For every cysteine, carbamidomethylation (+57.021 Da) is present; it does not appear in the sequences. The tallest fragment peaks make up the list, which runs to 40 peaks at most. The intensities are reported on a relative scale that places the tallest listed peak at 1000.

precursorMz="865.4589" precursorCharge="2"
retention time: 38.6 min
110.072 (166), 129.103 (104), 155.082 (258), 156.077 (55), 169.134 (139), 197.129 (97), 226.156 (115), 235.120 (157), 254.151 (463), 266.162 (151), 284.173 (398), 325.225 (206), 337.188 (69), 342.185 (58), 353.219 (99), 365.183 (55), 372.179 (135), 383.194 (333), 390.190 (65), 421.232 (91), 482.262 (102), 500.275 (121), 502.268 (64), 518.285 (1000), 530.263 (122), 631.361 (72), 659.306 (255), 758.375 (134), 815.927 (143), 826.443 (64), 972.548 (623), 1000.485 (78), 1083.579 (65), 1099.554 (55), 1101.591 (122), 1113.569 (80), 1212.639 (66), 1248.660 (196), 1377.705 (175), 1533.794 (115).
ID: VPGVEFEPMLIPHHK
Confidence: 0.99
Mass error: +0.6 ppm
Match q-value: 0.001
Precursor neutral mass: 1728.903 Da
Residues whose order the peaks leave open: P8-L10, H14-K15
Assignments: {"y4": 518.285, "y8": 972.548, "b3": 254.151, "y2": 284.173, "int PGVE": 383.194, "int PG": 155.082, "int PGVEFE": 659.306, "a4": 325.225, "y10": 1248.660, "y11": 1377.705, "H immonium": 110.072, "int PH": 235.120, "y2-H2O": 266.162, "y14^2": 815.927, "a2": 169.134, "int PHH": 372.179, "b7": 758.375, "int PGVEF": 530.263, "y9": 1101.591, "y4-H2O": 500.275, "y13": 1533.794, "a3": 226.156, "y1-H2O": 129.103, "b5": 482.262, "b4": 353.219, "b2": 197.129, "y3": 421.232, "b11": 1212.639, "y9-H2O": 1083.579, "int PML": 342.185, "b10": 1099.554}

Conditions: The sample analysed here came from Homo sapiens. Sample conditions: strain: 293T; material: cell lysate; genotype: FLAG-DDHD2 overexpression; treatment: oleic acid; extract: anti-FLAG immunoprecipitation. Cleavage enzyme: trypsin. Run on Orbitrap Fusion Lumos, fragmented with HCD.